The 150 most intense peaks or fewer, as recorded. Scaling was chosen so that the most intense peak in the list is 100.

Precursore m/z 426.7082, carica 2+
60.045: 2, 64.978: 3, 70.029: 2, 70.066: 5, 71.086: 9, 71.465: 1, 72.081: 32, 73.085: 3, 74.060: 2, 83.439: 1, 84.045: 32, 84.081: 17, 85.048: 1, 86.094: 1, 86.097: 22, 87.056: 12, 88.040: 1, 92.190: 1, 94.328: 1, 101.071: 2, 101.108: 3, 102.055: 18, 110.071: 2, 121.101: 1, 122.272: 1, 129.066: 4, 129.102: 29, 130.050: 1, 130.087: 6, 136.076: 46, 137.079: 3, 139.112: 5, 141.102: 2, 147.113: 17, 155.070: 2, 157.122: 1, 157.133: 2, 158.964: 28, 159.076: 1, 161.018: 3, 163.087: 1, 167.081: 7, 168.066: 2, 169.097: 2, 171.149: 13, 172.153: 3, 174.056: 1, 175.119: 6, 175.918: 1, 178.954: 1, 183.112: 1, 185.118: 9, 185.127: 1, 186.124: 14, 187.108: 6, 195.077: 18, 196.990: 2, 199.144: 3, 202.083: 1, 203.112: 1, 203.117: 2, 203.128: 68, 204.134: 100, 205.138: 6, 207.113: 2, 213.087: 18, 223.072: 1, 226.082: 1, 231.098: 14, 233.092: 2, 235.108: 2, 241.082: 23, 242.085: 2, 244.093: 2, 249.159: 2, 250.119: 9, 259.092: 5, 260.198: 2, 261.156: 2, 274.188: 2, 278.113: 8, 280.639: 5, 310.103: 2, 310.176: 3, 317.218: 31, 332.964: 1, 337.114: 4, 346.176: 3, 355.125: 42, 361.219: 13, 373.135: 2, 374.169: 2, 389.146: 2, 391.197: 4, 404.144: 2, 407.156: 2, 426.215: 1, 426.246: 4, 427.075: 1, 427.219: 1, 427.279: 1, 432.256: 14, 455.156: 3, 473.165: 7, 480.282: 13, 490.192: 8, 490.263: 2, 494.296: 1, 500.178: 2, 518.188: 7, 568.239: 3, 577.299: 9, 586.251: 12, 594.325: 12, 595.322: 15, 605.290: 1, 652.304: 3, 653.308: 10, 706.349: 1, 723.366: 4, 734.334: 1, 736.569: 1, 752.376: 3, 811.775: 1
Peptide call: EENYIGK
Reliability: 99%
PTMs: none | Molecular formula: C37H57N9O14 | Bonds covered: 6 of 6 | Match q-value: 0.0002 | Source protein: Putative signal peptidase I (NVIE_017480, A0A060HR70) | Position in protein: 122-128 | Species: Nitrososphaera viennensis | Order not shown by the fragments: none
Peak annotations:
  84.045 Imm-E-18
  84.081 Imm-K-17
  85.048 Imm-E-18 13C
  86.097 Imm-L/I
  87.056 Imm-N
  101.108 Imm-K
  102.055 a1
  129.102 y1-18
  130.087 y1-17
  136.076 Imm-Y
  137.079 Imm-Y 13C
  147.113 y1
  186.124 y2-18
  187.108 y2-17
  204.134 y2
  205.138 y2 13C
  226.082 int EN-18
  231.098 a2
  241.082 b2-18
  242.085 b2-18 13C
  244.093 int EN
  250.119 int NY-28
  259.092 b2
  278.113 int NY
  317.218 y3
  355.125 b3-18
  373.135 b3
  389.146 int ENY-18
  391.197 int NYI
  407.156 int ENY
  480.282 y4
  518.188 b4-18
  577.299 y5-17
  594.325 y5
  723.366 y6

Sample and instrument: Organism: Nitrososphaera viennensis EN76. The sample: strain: EN76; material: membrane fraction; medium: freshwater medium with ammonium chloride and pyruvate; setting: continuous bioreactor culture; extract: n-dodecyl-beta-D-maltoside solubilised membrane proteins, gel bands. The digestion used trypsin. Acquisition instrument: Q Exactive HF. Fragment peaks have been charge-reduced to 1+ wherever their charge could be determined.